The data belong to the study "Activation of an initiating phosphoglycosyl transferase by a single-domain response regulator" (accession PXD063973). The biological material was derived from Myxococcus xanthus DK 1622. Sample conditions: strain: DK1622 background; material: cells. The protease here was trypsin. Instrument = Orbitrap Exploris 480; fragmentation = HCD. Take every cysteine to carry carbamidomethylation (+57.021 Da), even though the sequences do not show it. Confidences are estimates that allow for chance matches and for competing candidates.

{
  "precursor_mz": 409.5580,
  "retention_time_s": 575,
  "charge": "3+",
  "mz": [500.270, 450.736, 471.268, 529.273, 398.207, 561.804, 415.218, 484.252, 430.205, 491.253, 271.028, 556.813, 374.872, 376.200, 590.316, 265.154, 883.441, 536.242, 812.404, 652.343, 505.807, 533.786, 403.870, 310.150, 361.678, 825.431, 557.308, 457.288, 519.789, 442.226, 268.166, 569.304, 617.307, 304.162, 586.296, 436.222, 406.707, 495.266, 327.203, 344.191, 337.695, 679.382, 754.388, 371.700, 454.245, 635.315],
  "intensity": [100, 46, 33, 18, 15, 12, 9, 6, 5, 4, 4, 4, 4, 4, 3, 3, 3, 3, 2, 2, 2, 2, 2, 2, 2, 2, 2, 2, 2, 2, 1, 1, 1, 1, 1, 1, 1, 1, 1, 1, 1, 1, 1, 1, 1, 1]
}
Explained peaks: 471.268 -> y4; 586.296 -> y5 +D; 371.700 -> y6^2 +R; 415.218 -> y7^2 +S; 450.736 -> y8^2 +A; 500.270 -> y9^2 +V; 556.813 -> y10^2 +I; 327.203 -> b3 +NIV; 454.245 -> y4-NH3; 812.404 -> y7-NH3; 406.707 -> y7-NH3^2; 883.441 -> y8-NH3; 442.226 -> y8-NH3^2; 430.205 -> internal ASRD
Best candidate: NIVASRDPQAR
How sure: very high
Molecular formula: C50H87N19O17 | Mass error: -0.5 ppm | Bond coverage: 7 of 10 | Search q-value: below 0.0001 | From protein: Sigma 54 modulation protein (MXAN_0457, Q1DF46) | Position in protein: 68-78 | Species: Myxococcus xanthus | Observed mass: 1225.652 Da